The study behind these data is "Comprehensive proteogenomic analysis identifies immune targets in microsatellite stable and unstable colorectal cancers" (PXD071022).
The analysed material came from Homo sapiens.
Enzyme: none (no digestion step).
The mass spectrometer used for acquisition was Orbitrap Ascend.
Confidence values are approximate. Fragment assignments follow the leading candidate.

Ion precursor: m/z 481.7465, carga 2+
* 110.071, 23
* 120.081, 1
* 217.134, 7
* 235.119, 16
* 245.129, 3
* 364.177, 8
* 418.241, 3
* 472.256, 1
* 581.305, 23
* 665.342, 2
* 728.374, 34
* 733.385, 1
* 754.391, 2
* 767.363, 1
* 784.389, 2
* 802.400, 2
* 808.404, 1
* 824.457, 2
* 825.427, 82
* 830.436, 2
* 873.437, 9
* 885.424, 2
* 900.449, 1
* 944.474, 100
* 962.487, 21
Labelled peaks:
y_4: 418.241
y_5: 581.305
y_6: 728.374
y_7: 825.427
b_2: 235.119
b_6: 802.400
b_7: 873.437
y_7-NH3: 808.404
b_3-H2O: 364.177
b_6-H2O: 784.389
precursor: 962.487
PF-CO internal: 217.134
PF internal: 245.129
PFYTR internal: 665.342
H immonium: 110.071
F immonium: 120.081
Sequences that fit:
1. HPFYTRAA, high
Formula: C45H63N13O11
Monoisotopic mass: 961.4770 Da
Error: +1.5 ppm
Protein match: Protein BTG1 (BTG1, P62324)
Species: Homo sapiens
Observed mass: 961.478 Da
Stretches of unproven order: T5-R6